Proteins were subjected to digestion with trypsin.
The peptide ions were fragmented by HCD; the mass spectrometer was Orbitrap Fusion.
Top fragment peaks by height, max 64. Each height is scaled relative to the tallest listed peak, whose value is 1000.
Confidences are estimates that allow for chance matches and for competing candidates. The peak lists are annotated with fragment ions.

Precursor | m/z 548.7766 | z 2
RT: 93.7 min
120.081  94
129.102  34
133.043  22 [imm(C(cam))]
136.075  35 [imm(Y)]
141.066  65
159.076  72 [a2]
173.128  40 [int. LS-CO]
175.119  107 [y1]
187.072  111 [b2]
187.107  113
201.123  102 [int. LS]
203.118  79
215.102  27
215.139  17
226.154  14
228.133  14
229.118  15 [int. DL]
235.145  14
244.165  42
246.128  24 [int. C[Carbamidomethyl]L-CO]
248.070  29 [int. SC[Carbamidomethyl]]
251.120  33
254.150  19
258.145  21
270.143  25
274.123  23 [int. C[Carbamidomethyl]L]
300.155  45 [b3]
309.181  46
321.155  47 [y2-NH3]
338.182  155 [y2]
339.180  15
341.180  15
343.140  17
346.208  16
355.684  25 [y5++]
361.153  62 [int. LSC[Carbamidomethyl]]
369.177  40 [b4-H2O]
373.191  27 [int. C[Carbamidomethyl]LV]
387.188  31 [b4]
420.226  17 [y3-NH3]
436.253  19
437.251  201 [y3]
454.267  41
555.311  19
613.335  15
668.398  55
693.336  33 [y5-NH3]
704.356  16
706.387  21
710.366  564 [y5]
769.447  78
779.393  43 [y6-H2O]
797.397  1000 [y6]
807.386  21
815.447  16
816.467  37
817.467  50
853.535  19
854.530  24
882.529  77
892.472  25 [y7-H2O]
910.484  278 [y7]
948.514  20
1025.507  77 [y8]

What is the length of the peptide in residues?
Its length is 9 residues.

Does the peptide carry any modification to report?
Yes, record carbamidomethylation on C5.

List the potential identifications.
{"ADLSC[Carbamidomethyl]LVYR": "confident, 99%"}

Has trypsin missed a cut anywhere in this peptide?
No.

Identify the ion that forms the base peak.
m/z 797.397 is y6: the last 6 residues (SCLVYR), charge 1+.

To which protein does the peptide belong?
Enhancer of rudimentary homolog (ERH, P84090), residues 65 to 73.